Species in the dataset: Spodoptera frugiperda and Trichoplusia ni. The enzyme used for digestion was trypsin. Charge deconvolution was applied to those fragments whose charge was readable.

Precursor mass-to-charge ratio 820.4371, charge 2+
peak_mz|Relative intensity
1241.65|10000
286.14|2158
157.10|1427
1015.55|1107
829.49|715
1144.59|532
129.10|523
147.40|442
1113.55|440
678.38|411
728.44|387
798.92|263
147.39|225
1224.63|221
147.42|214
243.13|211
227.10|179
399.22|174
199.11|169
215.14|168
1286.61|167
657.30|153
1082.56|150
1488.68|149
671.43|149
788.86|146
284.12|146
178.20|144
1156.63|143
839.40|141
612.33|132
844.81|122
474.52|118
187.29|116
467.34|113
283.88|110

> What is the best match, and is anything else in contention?
1. [+43.0058]-LELPEGETGPSAIRK (probable, 85%)

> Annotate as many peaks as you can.
a(1) 129.10 | b(1) 157.10 | int PE-CO 199.11 | int EL-CO 215.14 | int PE 227.10 | int EL 243.13 | b(2) 286.14 | b(3) 399.22 | y(12)-H2O++ 612.33 | y(7) 728.44 | y(8) 829.49 | y(10) 1015.55 | y(11) 1144.59 | y(12)-NH3 1224.63 | y(12) 1241.65

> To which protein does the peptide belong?
Methenyltetrahydrofolate synthase domain-containing protein (LOC113494764, A0A7E5VLE4, Trichoplusia ni), residues 113 to 127; number of other genes with the same peptide: 1.

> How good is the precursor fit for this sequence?
Expected m/z 820.4361; deviation +1.2 ppm.

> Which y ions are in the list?
y7, y8, y10, y11 and y12.